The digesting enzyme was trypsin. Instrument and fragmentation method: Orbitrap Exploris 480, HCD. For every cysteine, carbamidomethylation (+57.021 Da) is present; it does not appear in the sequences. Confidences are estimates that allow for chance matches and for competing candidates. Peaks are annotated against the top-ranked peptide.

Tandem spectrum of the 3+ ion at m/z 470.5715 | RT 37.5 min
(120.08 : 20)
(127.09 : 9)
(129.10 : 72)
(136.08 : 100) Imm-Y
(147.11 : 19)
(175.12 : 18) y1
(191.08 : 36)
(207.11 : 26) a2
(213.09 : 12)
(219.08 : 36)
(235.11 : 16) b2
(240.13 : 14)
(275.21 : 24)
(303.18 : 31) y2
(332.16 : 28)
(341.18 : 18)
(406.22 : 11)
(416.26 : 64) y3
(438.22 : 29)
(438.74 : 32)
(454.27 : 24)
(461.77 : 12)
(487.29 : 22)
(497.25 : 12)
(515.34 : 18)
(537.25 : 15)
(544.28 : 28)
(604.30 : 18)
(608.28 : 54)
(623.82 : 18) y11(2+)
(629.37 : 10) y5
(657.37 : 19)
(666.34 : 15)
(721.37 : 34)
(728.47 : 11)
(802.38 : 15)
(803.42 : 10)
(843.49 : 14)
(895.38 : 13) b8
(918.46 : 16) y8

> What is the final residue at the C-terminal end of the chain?
Residue: arginine (R).

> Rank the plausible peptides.
YAEKDSSNVLQR 0.99
Probably mixed in: M(+15.99)AIANTM(+15.99)R (2+), giving b2 219.08, b3 332.16, y4 537.25, y5 608.28, y6 721.37